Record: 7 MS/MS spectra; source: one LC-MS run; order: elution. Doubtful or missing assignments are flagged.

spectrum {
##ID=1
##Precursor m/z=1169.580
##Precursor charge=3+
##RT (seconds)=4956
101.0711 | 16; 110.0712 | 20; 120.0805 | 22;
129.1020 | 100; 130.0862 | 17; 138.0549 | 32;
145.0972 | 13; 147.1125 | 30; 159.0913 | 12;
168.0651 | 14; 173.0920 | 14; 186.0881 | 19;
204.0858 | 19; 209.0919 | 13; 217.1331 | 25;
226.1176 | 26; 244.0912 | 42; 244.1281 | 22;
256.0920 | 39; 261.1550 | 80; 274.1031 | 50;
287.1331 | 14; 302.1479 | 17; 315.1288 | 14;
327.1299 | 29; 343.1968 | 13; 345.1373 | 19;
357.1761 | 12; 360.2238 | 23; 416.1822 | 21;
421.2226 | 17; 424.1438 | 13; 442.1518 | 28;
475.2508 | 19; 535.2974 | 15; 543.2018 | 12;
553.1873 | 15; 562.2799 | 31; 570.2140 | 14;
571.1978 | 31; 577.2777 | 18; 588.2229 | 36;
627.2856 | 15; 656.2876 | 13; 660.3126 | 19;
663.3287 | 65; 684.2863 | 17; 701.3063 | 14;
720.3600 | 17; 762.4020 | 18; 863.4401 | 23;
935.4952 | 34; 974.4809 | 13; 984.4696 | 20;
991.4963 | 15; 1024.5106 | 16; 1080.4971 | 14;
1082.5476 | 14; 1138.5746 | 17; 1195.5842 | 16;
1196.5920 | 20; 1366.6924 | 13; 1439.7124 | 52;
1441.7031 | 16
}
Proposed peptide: GDTANEIGQVLHFENVKDVPFGFQTVTSDVNK via the M+1 peak [fairly confident, 90%]
Molecular formula: C155H237N41O52; Bonds covered: 18 of 31; From protein: Serpin B5 (SERPINB5, P36952); Residues whose order the peaks leave open: G1-T3, N5-E6, G8-D18
Identified fragments: 129.1020 = y1-H2O, 261.1550 = y2, 663.3287 = y6, 1439.7124 = y13, 274.1031 = b3, 244.0912 = NE internal, 256.0920 = b3-H2O, 588.2229 = b6, 571.1978 = b6-NH3, 562.2799 = y5, 147.1125 = y1, 327.1299 = b4-H2O, 442.1518 = b5-NH3, 863.4401 = y8, 360.2238 = y3, 244.1281 = y2-NH3, 120.0805 = immonium F, 110.0712 = immonium H, 1196.5920 = y11 iso1, 984.4696 = b18(2+), 186.0881 = AN internal, 345.1373 = b4, 475.2508 = y4, 762.4020 = y7, 577.2777 = PFGFQ internal, 684.2863 = b7-NH3, 130.0862 = y1-NH3, 302.1479 = PFG internal, 1138.5746 = y10, 720.3600 = y13(2+), 101.0711 = immonium Q, 1195.5842 = y11, 991.4963 = y9, 1082.5476 = b20(2+), 701.3063 = b7, 287.1331 = TAN internal, 173.0920 = TA internal, 570.2140 = b6-H2O, 315.1288 = ANE internal, 145.0972 = TA-CO internal, 343.1968 = y3-NH3, 974.4809 = y9-NH3, 357.1761 = NEI internal

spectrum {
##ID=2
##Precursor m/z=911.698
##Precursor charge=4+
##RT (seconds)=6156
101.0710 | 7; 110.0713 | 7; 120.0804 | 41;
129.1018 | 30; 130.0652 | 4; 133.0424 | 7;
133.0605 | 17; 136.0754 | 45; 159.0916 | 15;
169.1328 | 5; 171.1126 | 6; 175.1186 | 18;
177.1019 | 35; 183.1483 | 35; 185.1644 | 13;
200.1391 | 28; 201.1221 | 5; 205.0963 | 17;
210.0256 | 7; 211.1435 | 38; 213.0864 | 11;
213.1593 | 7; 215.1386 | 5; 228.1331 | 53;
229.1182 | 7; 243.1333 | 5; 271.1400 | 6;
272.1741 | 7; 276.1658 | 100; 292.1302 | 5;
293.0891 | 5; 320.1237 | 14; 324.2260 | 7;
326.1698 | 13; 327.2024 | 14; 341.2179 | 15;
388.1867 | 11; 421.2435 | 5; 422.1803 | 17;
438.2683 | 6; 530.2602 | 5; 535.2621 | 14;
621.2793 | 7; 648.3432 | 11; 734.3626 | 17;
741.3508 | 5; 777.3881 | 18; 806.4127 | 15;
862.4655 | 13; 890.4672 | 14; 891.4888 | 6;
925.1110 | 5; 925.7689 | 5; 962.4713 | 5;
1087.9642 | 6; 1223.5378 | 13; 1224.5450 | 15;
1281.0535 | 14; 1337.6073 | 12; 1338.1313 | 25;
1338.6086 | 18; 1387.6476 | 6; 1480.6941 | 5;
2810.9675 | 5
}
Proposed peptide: GFDPLLNLVLDGTIEYMRDPDDQYKLTEDTR via the M+1 peak [leaning, 70%]; or GFDPLLN[+0.9840]LVLDGTIEYMRDPDDQYKLTEDTR [doubtful, 20%]
The extra dalton could be deamidation or an isotope peak.
From protein: U6 snRNA-associated Sm-like protein LSm7 (LSM7, Q9UK45)
Identified fragments (best match): 276.1658 = y2, 136.0754 = immonium Y, 120.0804 = immonium F, 177.1019 = a2, 175.1186 = y1, 734.3626 = y6, 205.0963 = b2, 341.2179 = LLN internal, 327.2024 = NLV internal, 320.1237 = b3, 1281.0535 = y21(2+), 326.1698 = DPL internal, 862.4655 = y7, 1337.6073 = y22(2+), 324.2260 = PLL internal, 621.2793 = y5, 101.0710 = immonium Q, 438.2683 = PLLN internal, 925.1110 = y23(3+), 292.1302 = a3, 1480.6941 = y12, 530.2602 = b5

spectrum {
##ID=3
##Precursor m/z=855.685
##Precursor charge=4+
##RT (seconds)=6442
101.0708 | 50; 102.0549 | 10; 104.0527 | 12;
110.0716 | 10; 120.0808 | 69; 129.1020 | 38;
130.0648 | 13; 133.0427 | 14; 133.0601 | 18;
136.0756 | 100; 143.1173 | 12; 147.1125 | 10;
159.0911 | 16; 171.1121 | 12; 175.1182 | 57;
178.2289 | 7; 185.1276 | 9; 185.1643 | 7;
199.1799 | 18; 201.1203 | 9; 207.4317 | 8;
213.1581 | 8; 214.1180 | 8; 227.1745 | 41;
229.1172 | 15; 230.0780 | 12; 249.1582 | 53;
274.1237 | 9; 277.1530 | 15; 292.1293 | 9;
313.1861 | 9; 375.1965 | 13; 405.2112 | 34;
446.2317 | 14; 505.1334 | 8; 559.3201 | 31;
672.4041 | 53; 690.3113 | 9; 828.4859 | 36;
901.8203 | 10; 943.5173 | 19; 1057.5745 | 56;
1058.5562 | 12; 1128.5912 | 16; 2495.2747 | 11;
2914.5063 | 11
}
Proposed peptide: LYQVEYAMEAIGHAGTC[+57.0215]LGILANDGVLLAAER via the M+1 peak [fairly confident, 90%]
Molecular formula: C150H240N40O47S2; Bonds covered: 11 of 31; From protein: Proteasome subunit alpha type-4 (PSMA4, P25789); Residues whose order the peaks leave open: L1-Y2, V4-L21, G25-V26, A30-E31
Identified fragments: 136.0756 = immonium Y, 175.1182 = y1, 1057.5745 = y10, 672.4041 = y6, 249.1582 = a2, 101.0708 = immonium Q, 227.1745 = IL internal, 828.4859 = y8, 405.2112 = b3, 559.3201 = y5, 943.5173 = y9, 199.1799 = IL-CO internal, 1128.5912 = y11, 277.1530 = b2, 229.1172 = VE internal, 446.2317 = y4, 133.0427 = immonium C(cam), 375.1965 = y3, 171.1121 = IG internal, 143.1173 = IG-CO internal, 104.0527 = immonium M, 230.0780 = ND internal, 110.0716 = immonium H, 102.0549 = immonium E, 201.1203 = VE-CO internal, 292.1293 = YQ internal, 185.1276 = AI internal, 213.1581 = VL internal, 185.1643 = VL-CO internal

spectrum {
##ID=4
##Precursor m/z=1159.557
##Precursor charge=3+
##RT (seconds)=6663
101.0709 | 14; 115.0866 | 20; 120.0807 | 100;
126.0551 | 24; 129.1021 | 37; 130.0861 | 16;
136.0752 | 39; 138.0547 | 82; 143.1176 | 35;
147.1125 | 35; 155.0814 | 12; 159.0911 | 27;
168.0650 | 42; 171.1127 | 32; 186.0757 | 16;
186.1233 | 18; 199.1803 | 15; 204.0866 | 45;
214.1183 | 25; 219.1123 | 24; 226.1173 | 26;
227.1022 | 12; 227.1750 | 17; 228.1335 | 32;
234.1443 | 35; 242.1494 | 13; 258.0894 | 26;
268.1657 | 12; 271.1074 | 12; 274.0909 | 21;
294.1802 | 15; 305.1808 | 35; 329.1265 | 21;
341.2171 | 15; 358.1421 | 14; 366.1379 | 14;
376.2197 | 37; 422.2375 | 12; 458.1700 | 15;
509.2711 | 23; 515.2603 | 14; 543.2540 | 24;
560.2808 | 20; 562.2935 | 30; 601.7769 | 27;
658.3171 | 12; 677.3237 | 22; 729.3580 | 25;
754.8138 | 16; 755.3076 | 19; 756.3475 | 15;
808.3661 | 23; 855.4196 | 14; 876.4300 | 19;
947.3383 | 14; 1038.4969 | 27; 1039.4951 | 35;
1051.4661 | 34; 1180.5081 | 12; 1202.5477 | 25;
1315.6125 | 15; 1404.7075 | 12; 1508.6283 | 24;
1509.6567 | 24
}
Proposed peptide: FALNNPEMVEGLVLINVNPC[+57.0215]AEGWMDWAASK via the M+1 peak [leaning, 80%]; or FALNNPEMVEGLVLIN[+0.9840]VNPC[+57.0215]AEGWMDWAASK [doubtful, 5%]
From protein: Protein NDRG1 (NDRG1, Q92597)
Identified fragments (best match): 120.0807 = immonium F, 129.1021 = y1-H2O, 376.2197 = y4, 305.1808 = y3, 147.1125 = y1, 234.1443 = y2, 1051.4661 = y9, 562.2935 = y5, 159.0911 = immonium W, 1202.5477 = b11, 543.2540 = b5-NH3, 219.1123 = b2, 1508.6283 = y13, 808.3661 = y7, 677.3237 = y6, 329.1265 = PC[+57.0215]A internal, 560.2808 = b5, 130.0861 = y1-NH3, 754.8138 = y13(2+), 341.2171 = LIN internal, 458.1700 = PC[+57.0215]AE internal, 358.1421 = PEM internal, 1180.5081 = y10

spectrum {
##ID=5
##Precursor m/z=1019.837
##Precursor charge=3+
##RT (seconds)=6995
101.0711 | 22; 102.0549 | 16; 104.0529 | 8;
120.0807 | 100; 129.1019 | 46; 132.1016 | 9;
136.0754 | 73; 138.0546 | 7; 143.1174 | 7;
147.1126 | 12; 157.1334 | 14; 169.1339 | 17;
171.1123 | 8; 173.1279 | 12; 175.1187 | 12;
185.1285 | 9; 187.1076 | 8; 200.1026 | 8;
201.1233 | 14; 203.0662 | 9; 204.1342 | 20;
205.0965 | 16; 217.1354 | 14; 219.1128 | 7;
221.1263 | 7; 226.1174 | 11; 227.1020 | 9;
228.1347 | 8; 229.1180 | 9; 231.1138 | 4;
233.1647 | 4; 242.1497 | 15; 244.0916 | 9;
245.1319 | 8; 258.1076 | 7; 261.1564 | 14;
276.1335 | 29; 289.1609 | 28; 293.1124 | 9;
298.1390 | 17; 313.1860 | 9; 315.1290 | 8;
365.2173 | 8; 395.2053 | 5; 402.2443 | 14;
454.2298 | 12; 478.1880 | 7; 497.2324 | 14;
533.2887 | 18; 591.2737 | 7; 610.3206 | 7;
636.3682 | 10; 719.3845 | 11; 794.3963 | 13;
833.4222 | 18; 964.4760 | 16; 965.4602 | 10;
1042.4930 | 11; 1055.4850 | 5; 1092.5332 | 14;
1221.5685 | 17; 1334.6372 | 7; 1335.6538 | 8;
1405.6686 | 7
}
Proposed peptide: GFAFVEYEVPEAAQLALEQMNSVMLGGR via the M+1 peak [fairly confident, 90%]
Molecular formula: C136H210N34O42S2; Bonds covered: 14 of 27; From protein: Poly(U)-binding-splicing factor PUF60 (PUF60, Q9UHX1); Residues whose order the peaks leave open: G1-F2, F4-V9, P10-L15, S22-V23
Identified fragments: 120.0807 = immonium F, 136.0754 = immonium Y, 276.1335 = b3, 289.1609 = y3, 101.0711 = immonium Q, 833.4222 = y8, 533.2887 = y5, 1221.5685 = y11, 298.1390 = PEA internal, 205.0965 = b2, 102.0549 = immonium E, 964.4760 = y9, 242.1497 = QL internal, 497.2324 = PEAAQ internal, 201.1233 = VE-CO internal, 402.2443 = y4, 1092.5332 = y10, 217.1354 = ML-CO internal, 157.1334 = LA-CO internal, 175.1187 = y1, 1042.4930 = b9, 719.3845 = y7, 185.1285 = LA internal, 229.1180 = VE internal, 227.1020 = PE internal, 293.1124 = EY internal, 313.1860 = AQL internal, 200.1026 = AQ internal, 228.1347 = LGG internal, 187.1076 = SV internal, 171.1123 = LG internal, 104.0529 = immonium M, 245.1319 = ML internal, 1334.6372 = y12, 1405.6686 = y13, 143.1174 = LG-CO internal, 258.1076 = EQ internal, 219.1128 = FA internal, 610.3206 = PEAAQL internal, 231.1138 = VM internal

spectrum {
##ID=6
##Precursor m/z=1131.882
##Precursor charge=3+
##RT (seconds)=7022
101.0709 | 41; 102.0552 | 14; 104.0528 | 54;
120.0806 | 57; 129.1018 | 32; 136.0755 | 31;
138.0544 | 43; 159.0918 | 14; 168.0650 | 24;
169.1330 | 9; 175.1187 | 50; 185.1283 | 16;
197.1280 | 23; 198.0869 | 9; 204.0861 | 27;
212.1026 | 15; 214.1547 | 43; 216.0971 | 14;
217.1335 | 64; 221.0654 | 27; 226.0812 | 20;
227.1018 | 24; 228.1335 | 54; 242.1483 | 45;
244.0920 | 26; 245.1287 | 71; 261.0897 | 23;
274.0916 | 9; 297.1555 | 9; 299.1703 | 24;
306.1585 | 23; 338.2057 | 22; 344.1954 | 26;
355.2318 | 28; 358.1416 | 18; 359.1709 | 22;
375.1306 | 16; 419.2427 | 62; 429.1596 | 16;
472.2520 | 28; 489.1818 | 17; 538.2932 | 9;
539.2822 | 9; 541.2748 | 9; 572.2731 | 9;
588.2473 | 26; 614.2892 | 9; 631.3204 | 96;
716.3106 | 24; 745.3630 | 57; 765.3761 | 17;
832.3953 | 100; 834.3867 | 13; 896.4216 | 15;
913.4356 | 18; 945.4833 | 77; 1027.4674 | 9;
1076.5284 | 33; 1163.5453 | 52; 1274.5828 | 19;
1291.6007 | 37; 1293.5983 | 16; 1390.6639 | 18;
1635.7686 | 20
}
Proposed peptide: QLLSNPEMMVQIMENPFVQSMLSNPDLMR via the M+1 peak [fairly confident, 85%]
Molecular formula: C145H238N38O45S5; Bonds covered: 14 of 28; From protein: Ubiquilin-1 (UBQLN1, Q9UMX0); Residues whose order the peaks leave open: Q1-L2, S4-M8, M9-F17, P25-D26
Identified fragments: 832.3953 = y7, 631.3204 = y5, 945.4833 = y8, 245.1287 = IM internal, 419.2427 = y3, 745.3630 = y6, 120.0806 = immonium F, 228.1335 = VQ internal, 104.0528 = immonium M, 1163.5453 = y10, 175.1187 = y1, 242.1483 = b2, 214.1547 = a2, 101.0709 = a1, 1291.6007 = y11, 1076.5284 = y9, 355.2318 = b3, 472.2520 = PFVQ internal, 344.1954 = PFV internal, 588.2473 = PEMMV internal, 244.0920 = EN internal, 716.3106 = PEMMVQ internal, 227.1018 = PE internal, 261.0897 = EM internal, 306.1585 = y2, 359.1709 = MVQ internal, 338.2057 = b3-NH3, 226.0812 = EN-H2O internal, 1274.5828 = y11-NH3, 913.4356 = b8, 358.1416 = PEM internal, 1390.6639 = y12, 765.3761 = b7-NH3, 489.1818 = PEMM internal, 375.1306 = MEN internal, 212.1026 = NP internal, 896.4216 = b8-NH3, 102.0552 = immonium E, 216.0971 = QS internal, 198.0869 = QS-H2O internal, 614.2892 = y5-NH3, 539.2822 = b5-NH3, 538.2932 = b5-H2O, 1027.4674 = b9-NH3

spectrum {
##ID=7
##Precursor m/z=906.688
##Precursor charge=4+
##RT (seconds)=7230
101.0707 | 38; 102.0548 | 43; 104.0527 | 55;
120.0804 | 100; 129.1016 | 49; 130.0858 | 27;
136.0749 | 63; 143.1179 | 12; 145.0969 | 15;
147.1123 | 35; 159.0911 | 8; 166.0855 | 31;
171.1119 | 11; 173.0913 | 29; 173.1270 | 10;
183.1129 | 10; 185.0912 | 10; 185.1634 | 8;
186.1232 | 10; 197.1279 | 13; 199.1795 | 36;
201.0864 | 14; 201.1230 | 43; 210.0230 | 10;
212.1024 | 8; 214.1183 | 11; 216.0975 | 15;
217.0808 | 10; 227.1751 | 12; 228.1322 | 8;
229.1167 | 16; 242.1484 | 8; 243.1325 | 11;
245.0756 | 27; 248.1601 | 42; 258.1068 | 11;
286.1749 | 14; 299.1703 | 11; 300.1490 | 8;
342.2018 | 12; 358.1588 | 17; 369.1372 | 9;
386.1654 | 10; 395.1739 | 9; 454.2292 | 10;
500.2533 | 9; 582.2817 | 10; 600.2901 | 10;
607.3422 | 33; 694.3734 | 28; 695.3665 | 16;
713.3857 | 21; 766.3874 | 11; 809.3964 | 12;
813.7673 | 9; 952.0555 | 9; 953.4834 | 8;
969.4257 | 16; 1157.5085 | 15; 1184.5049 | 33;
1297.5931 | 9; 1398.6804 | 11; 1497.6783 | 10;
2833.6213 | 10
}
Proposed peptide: IIDLEEAEDEIEDIQQEITVLSQC[+57.0215]DSPYVTK via the M+1 peak [fairly confident, 85%]
Molecular formula: C155H248N36O61S; Bonds covered: 12 of 30; From protein: Serine/threonine-protein kinase 24 (STK24, Q9Y6E0); Residues whose order the peaks leave open: L4-E6, A7-E10, I11-V20, S22-Q23, P27-V29
Identified fragments: 136.0749 = immonium Y, 129.1016 = y1-H2O, 102.0548 = immonium E, 248.1601 = y2, 101.0707 = immonium Q, 199.1795 = a2, 147.1123 = y1, 607.3422 = y5, 1184.5049 = y10, 694.3734 = y6, 130.0858 = y1-NH3, 713.3857 = b6, 358.1588 = DLE internal, 969.4257 = y8, 695.3665 = b6-H2O, 1157.5085 = b10, 809.3964 = y7, 227.1751 = b2, 342.2018 = b3, 766.3874 = b7-H2O, 386.1654 = QQE internal, 1297.5931 = y11

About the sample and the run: The sample was taken from Homo sapiens. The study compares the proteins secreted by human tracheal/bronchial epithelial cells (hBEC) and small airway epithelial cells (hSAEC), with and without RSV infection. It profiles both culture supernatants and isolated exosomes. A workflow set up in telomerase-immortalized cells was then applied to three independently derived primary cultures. Proteolysis: trypsin. Note that fragmentation was by HCD.